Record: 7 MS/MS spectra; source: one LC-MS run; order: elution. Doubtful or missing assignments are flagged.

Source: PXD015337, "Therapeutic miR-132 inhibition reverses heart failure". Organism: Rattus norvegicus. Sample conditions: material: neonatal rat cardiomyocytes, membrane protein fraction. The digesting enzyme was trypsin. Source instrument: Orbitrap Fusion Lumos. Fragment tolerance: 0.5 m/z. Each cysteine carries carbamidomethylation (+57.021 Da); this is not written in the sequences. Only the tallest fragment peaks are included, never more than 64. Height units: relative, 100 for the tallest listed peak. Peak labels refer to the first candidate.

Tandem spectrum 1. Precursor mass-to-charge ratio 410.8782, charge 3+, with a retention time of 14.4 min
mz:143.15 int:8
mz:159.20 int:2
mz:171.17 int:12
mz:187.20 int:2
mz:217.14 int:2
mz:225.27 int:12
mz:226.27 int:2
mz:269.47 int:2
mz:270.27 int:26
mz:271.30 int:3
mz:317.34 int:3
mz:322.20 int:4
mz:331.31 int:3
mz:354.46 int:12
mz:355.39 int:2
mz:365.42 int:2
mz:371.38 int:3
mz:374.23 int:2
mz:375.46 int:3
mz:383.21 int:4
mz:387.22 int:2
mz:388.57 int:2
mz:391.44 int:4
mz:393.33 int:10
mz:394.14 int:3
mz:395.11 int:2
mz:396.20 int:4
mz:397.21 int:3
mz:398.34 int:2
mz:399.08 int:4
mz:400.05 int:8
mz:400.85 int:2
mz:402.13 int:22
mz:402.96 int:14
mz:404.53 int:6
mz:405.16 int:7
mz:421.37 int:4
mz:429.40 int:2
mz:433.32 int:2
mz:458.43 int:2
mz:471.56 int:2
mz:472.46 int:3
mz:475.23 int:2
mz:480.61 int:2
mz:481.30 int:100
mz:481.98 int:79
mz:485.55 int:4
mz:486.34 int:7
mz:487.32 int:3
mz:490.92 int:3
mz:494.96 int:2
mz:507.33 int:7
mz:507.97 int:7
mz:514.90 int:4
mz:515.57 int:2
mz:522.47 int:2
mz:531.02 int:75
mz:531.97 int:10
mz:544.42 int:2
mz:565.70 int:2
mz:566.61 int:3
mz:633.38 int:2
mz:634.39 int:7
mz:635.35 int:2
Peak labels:
- 331.31: y2
- 171.17: b2-H2O
ID: TSKDAGEGPGRR (confidence 40%); alternatively anything else (confidence 60%)

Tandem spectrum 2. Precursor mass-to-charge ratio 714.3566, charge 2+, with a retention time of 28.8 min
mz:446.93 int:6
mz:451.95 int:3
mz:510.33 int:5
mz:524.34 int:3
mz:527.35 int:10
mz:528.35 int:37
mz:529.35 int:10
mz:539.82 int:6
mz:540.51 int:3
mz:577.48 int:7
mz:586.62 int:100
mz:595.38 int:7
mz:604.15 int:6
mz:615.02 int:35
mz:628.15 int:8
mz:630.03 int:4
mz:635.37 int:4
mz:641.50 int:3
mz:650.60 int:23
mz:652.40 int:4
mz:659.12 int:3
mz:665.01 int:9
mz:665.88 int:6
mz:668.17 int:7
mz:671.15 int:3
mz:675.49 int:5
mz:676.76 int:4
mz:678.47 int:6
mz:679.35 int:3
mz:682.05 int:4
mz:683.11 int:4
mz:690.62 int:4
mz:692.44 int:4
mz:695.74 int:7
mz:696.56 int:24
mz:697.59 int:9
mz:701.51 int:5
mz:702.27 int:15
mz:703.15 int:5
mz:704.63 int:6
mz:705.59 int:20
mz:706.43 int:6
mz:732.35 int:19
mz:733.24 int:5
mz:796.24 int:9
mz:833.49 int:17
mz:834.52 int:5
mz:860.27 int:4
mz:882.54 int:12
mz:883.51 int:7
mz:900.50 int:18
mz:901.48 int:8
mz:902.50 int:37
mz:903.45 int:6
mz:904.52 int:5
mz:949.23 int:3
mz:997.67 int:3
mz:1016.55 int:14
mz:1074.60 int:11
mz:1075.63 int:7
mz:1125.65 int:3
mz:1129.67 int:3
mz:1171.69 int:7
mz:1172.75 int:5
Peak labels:
- 528.35: y5
- 615.02: y6
- 900.50: b9
- 997.67: b10
- 1125.65: b11
- 510.33: y5-H2O
- 882.54: b9-H2O
- 705.59: precursor-H2O++
- 529.35: y5 13C
- 901.48: b9 13C
ID: GGWTSRAPSPQAGR (confidence 20%); alternatively VDPSRPM(+15.99)TPQQR (confidence 10%); alternatively anything else (confidence 70%)

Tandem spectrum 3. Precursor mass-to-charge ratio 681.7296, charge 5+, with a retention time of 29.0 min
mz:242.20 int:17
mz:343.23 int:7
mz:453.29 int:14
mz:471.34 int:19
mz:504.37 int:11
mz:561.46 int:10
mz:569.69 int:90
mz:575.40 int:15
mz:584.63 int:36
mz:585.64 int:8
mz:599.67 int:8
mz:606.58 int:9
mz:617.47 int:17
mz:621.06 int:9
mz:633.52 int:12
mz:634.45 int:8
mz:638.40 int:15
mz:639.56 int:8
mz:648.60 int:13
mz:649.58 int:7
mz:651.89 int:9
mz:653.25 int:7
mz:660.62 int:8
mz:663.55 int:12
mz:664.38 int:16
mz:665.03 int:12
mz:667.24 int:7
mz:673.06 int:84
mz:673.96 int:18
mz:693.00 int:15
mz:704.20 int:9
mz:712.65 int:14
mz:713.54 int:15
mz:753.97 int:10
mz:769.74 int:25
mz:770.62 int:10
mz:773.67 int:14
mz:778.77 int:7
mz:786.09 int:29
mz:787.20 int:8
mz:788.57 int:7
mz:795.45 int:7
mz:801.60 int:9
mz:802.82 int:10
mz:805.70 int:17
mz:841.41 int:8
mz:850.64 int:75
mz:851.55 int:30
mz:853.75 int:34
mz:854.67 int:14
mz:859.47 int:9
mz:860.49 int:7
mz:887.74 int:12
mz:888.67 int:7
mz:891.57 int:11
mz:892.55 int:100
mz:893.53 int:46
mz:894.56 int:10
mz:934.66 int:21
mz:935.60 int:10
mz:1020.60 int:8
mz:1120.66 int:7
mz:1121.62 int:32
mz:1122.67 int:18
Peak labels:
- 617.47: y5
- 584.63: y10++
- 648.60: y11++
- 853.75: y15++
- 638.40: b6
- 786.09: b15++
- 850.64: b16++
- 934.66: b18++
- 887.74: b25+++
- 1120.66: b11-H2O
- 841.41: b16-H2O++
- 569.69: y15+++ or b11++
- 639.56: b6 13C
ID: GQEHADTGDRAESSEEPALEKPPLDKAELER (confidence 90%)
Elemental formula: C141H226N42O56 | Calculated mass: 3403.6128 Da | Precursor mass error: -0.3 ppm | Source protein: Torsin-1A-interacting protein 2 (Tor1aip2, Q6P752) | Stretches of unproven order: G1-D6, T7-E15, P17-A18, L19-E20, P22-D25, A27-R31

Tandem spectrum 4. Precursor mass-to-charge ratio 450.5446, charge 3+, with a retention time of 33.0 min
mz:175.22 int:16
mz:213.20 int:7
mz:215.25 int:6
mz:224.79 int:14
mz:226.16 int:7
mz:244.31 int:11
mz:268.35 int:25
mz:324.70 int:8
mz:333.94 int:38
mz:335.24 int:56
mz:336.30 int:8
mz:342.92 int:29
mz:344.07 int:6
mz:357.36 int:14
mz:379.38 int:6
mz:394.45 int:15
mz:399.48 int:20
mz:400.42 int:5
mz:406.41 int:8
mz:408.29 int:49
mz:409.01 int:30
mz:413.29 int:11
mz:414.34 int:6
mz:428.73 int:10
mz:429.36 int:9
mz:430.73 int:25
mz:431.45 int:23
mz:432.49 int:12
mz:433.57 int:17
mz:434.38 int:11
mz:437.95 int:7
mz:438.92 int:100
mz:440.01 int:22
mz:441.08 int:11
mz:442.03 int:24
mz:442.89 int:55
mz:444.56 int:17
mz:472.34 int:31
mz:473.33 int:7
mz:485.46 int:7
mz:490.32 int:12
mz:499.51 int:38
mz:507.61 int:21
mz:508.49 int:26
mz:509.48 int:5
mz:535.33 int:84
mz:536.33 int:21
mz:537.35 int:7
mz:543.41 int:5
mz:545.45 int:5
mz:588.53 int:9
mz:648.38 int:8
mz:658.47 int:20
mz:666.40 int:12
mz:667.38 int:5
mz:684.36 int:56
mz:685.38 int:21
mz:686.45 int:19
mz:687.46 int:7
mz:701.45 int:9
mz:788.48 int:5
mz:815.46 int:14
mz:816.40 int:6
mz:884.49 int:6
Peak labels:
- 175.22: y1
- 335.24: y2
- 224.79: y3++
- 535.33: y4
- 268.35: y4++
- 666.40: y5
- 333.94: y5++
- 244.31: b2
- 357.36: b3
- 472.34: b4
- 684.36: b6
- 342.92: b6++
- 815.46: b7
- 408.29: b7++
- 508.49: b9++
- 588.53: b10++
- 648.38: y5-H2O
- 226.16: b2-H2O
- 399.48: b7-H2O++
- 884.49: b8-H2O
- 442.89: b8-H2O++
- 499.51: b9-H2O++
- 473.33: b4 13C
- 536.33: y4 13C
- 685.38: b6 13C
- 816.40: b7 13C
ID: DKLDPDMSLCR (confidence 99%)
Elemental formula: C54H92N16O20S2 | Calculated mass: 1348.6115 Da | Precursor mass error: +0.3 ppm | Source protein: Procollagen-lysine,2-oxoglutarate 5-dioxygenase 2 (Plod2, Q811A3) | Stretches of unproven order: D1-K2, P5-D6

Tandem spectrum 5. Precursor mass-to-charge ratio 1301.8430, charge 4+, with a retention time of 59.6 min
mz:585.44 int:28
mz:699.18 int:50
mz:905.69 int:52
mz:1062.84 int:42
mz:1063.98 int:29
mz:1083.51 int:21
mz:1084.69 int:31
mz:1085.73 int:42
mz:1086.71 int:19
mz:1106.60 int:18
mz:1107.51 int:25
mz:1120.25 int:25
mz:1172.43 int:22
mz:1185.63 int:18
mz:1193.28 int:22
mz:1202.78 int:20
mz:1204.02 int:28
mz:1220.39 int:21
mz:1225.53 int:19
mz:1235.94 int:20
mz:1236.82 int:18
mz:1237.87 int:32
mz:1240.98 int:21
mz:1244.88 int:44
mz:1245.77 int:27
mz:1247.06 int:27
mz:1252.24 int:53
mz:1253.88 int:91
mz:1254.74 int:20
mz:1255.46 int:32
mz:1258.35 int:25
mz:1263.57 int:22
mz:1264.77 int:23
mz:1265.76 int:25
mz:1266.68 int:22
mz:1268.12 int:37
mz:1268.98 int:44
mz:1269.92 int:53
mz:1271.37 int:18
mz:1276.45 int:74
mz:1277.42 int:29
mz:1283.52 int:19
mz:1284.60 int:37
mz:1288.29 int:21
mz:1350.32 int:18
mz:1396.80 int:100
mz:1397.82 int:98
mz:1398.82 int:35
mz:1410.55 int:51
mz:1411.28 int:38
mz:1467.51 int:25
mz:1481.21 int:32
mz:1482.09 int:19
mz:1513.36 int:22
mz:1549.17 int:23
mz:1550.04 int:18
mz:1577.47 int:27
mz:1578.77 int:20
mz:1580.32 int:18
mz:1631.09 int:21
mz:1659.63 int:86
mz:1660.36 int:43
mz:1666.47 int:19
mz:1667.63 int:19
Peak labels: no assignments
ID: no peptide assigned

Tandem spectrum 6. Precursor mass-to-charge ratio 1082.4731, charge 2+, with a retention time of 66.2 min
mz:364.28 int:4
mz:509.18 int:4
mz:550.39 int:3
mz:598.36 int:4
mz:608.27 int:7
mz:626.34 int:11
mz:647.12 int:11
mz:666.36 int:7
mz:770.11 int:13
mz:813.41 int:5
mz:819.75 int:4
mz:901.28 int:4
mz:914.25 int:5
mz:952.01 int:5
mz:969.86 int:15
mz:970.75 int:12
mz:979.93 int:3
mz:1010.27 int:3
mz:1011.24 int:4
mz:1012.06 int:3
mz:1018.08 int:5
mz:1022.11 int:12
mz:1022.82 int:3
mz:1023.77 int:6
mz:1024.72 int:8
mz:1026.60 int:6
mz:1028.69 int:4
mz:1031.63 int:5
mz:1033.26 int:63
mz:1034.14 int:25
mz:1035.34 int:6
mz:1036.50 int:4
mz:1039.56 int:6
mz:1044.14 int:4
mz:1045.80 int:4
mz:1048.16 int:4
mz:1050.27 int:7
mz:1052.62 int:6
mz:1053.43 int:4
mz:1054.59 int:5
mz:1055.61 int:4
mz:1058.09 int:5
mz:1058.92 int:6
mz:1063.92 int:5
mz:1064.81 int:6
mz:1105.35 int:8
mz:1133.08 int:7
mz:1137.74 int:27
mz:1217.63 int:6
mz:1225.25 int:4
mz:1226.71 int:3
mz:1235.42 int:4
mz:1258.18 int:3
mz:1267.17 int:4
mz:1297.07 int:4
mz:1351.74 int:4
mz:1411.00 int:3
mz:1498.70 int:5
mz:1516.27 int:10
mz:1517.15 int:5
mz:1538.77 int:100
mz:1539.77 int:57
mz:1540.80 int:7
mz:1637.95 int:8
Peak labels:
- 666.36: y6
- 813.41: y7
- 1054.59: y9
- 1538.77: y13
- 770.11: y13++
- 1637.95: y14
- 626.34: b5
- 1351.74: b11
- 1498.70: b12
- 509.18: b4-H2O
- 608.27: b5-H2O
- 598.36: a5
- 1055.61: y9 13C
- 1539.77: y13 13C
ID: MMTYVPEEEQLFSSQGCK (confidence 90%)
Elemental formula: C92H142N22O32S3 | Calculated mass: 2162.9323 Da | Precursor mass error: -0.3 ppm | Source protein: Torsin-3A (Tor3a, Q5M936) | Stretches of unproven order: M1-Y4, P6-E9, Q10-L11, S13-K18

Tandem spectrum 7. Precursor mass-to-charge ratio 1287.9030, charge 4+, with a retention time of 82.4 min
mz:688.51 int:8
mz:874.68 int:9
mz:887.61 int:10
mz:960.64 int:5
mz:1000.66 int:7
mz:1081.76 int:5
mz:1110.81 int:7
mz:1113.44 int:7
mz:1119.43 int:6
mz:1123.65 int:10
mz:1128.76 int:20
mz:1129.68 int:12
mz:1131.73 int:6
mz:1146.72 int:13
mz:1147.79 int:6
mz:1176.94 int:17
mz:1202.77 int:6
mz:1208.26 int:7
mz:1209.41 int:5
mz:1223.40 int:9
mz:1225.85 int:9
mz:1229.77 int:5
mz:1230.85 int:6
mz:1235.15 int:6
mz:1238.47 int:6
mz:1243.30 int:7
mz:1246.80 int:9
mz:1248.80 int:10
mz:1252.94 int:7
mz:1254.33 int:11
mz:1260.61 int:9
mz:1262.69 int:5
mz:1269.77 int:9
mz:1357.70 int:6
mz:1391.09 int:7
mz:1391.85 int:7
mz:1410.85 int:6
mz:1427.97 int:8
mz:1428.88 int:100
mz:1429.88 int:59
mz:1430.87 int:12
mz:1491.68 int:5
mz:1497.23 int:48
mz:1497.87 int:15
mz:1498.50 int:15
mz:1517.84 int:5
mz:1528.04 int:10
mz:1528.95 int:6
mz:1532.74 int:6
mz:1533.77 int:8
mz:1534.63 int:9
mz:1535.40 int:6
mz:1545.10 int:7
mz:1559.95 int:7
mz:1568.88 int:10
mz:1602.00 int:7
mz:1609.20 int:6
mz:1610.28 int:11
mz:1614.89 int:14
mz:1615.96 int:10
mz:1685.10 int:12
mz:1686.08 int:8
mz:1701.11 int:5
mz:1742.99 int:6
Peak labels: no assignments
ID: unidentified